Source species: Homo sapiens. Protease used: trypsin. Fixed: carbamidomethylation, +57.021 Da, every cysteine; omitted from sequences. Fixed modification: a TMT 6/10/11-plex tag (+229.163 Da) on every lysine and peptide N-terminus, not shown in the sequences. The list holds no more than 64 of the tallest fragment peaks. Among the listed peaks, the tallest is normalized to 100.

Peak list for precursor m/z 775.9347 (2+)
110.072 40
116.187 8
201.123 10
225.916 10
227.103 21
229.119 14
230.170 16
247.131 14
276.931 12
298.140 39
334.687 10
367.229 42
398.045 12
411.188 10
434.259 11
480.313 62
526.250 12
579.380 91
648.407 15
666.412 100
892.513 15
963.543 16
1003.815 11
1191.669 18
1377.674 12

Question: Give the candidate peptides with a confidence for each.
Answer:
  HLVSPEALDLLD | 99%

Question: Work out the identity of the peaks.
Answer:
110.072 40 imm. H
116.187 8 none
201.123 10 none
225.916 10 none
227.103 21 internal PE
229.119 14 y2-H2O
230.170 16 tag ion
247.131 14 y2
276.931 12 none
298.140 39 internal PEA
334.687 10 none
367.229 42 b1
398.045 12 none
411.188 10 none
434.259 11 none
480.313 62 b2
526.250 12 internal PEALD
579.380 91 b3
648.407 15 b4-H2O
666.412 100 b4
892.513 15 b6
963.543 16 b7
1003.815 11 none
1191.669 18 b9
1377.674 12 none

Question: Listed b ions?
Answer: b1, b2, b3, b4, b6, b7 and b9.

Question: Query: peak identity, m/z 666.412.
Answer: You are looking at b4 at m/z 666.412, which corresponds to the first 4 residues (HLVS), charge 1+.

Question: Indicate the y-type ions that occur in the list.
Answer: y2.